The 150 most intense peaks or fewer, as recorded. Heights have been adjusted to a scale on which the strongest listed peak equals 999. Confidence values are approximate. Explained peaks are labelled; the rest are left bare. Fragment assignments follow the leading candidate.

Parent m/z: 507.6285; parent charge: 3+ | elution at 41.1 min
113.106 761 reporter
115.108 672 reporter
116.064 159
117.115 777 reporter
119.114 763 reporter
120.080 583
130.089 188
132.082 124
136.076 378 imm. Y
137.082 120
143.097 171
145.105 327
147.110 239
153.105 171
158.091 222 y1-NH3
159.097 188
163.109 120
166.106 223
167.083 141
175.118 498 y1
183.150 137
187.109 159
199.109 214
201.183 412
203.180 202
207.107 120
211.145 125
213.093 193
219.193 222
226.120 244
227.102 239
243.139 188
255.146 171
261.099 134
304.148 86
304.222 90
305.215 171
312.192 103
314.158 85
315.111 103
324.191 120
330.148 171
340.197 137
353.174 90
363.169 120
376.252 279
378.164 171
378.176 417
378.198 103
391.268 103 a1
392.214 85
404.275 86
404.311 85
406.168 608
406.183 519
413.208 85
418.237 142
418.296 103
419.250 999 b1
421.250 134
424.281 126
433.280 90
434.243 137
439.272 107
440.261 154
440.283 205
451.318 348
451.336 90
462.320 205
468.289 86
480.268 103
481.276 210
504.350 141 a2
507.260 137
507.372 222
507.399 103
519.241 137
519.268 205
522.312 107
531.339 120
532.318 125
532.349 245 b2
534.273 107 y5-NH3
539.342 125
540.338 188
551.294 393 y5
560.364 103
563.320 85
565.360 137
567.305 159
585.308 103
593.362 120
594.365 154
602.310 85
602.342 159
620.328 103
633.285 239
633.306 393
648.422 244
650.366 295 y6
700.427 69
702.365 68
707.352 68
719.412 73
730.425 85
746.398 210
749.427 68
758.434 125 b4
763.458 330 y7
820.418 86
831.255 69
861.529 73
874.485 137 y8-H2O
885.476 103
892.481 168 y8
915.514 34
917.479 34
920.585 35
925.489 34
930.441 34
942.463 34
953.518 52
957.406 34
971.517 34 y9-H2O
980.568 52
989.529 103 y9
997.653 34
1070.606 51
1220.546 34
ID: [+304.2054]-NIPEIVAAYAR [high]
Mods: an iTRAQ 8-plex tag on the N-terminus
Intensity explained: 31%
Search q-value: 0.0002
Protein match: Uncharacterized protein (CXorf38, A0ABI7VSI3)
Observed mass: 1519.864 Da
Residues whose order the peaks leave open: A7-A10

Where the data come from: Sample species: Felis catus. Sample conditions: time: 7 days post-infection. The digesting enzyme was trypsin. Instrument for these spectra: TripleTOF 5600.